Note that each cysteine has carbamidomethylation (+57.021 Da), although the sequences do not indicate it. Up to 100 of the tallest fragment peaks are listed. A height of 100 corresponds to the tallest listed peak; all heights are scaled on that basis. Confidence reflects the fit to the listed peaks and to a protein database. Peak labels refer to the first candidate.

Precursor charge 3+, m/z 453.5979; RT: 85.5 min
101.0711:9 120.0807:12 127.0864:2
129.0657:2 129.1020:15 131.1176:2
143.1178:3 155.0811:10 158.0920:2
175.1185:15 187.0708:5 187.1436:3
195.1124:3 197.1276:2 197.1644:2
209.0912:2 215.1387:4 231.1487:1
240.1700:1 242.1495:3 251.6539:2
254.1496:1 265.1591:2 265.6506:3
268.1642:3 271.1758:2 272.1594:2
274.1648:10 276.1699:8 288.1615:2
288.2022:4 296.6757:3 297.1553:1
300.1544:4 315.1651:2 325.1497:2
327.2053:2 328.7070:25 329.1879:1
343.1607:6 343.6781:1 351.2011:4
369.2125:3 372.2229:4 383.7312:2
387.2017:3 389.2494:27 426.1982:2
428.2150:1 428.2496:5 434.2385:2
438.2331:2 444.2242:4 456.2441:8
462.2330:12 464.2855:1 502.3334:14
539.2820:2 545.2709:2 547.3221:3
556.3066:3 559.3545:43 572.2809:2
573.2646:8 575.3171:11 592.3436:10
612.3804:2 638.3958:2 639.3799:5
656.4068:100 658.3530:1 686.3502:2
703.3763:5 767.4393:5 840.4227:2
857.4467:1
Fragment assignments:
y1 +R: 175.1185
y2 +L: 288.2022
y3 +T: 389.2494
y4 +I: 502.3334
y5 +G: 559.3545
y6 +P: 656.4068
y6²⁺: 328.7070
b2 +FK: 276.1699
b4 +GE: 462.2330
b5 +L: 575.3171
b5²⁺: 288.1615
b6 +Q: 703.3763
b8 +PG: 857.4467
y1-NH3: 158.0920
y2-NH3: 271.1758
y3-NH3: 372.2229
y6-H2O: 638.3958
y6-NH3: 639.3799
y7-NH3: 767.4393
y7-H2O²⁺: 383.7312
b4-H2O: 444.2242
b6-NH3: 686.3502
b6-NH3²⁺: 343.6781
b8-NH3: 840.4227
a4: 434.2385
a5: 547.3221
int PG-CO: 127.0864
int PG: 155.0811
int GE: 187.0708
int IT-CO: 187.1436
int IT-H2O: 197.1276
int IT: 215.1387
int LQ: 242.1495
int GIT-H2O: 254.1496
int PGI: 268.1642
int GIT: 272.1594
int KGE-H2O: 297.1553
int GEL: 300.1544
int KGE: 315.1651
int PGIT: 369.2125
int GELQ: 428.2150
int KGEL: 428.2496
Imm-Q: 101.0711
Imm-F: 120.0807
What it could be:
#1 FKGELQPGITLR: 0.98
PTMs: none | Formula: C62H103N17O17 | Calculated monoisotopic mass: 1357.7718 Da | Mass error: +0.1 ppm | Share of listed intensity explained: 77% | Bond coverage: 9 of 11 | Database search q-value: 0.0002 | Source protein: Aconitate hydratase B (acnB, B9L6J0) | Location: 530-541 | Residues the ladder does not order: F1-K2, G3-E4

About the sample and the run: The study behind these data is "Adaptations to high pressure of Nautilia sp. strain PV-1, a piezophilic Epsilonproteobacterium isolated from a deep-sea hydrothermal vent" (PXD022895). Sample organism: Nautilia sp. PV-1. The sample: strain: PV-1; material: cells; genome: NZ_CP026530. Protein digestion was performed with trypsin. Acquisition was done on Q Exactive HF.